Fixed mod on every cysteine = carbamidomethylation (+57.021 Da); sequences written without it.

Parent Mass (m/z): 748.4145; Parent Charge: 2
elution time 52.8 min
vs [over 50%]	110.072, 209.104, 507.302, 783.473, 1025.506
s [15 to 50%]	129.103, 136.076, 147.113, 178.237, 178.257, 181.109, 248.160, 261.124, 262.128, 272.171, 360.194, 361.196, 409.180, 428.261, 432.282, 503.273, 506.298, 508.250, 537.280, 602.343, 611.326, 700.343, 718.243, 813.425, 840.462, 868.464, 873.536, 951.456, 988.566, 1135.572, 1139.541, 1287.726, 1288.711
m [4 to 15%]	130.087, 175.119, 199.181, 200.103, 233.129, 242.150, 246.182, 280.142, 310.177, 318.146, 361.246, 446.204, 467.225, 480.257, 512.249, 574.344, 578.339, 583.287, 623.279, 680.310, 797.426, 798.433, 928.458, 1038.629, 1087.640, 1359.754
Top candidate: HAAEVN[Deamidated]GLTGIALTK
Confidence in the match: almost certain
Modifications: deamidation on N6 | Molecular formula: C65H110N18O22 | Calculated mass: 1494.8042 Da | Error: +6.8 ppm | Share of listed intensity explained: 44% | Bond coverage: 11 of 14 | Measured neutral mass: 1494.814 Da | Stretches of unproven order: H1-A2, L8-G10
Peak labels: b(2)+ at 209.104, imm(H) at 110.072, y(9)-H2O++ at 428.261, a(2)+ at 181.109, b(3)-H2O+ at 262.128, y(10)+ at 988.566, b(4)+ at 409.180, y(2)+ at 248.160, b(10)+ at 951.456, y(1)-H2O+ at 129.103, y(13)+ at 1287.726, y(9)+ at 873.536, y(1)+ at 147.113, y(4)+ at 432.282, b(5)+ at 508.250, b(12)+ at 1135.572, b(6)+ at 623.279, y(11)+ at 1087.640, b(3)+ at 280.142, b(10)-H2O++ at 467.225, y(3)+ at 361.246, a(5)+ at 480.257, b(7)+ at 680.310, internal GIA at 242.150, y(1)-NH3+ at 130.087

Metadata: The specimen is from Moorella thermoacetica ATCC 39073. Digestion of the proteins employed trypsin. The instrument in this experiment was Orbitrap Fusion Lumos; ions were fragmented by HCD.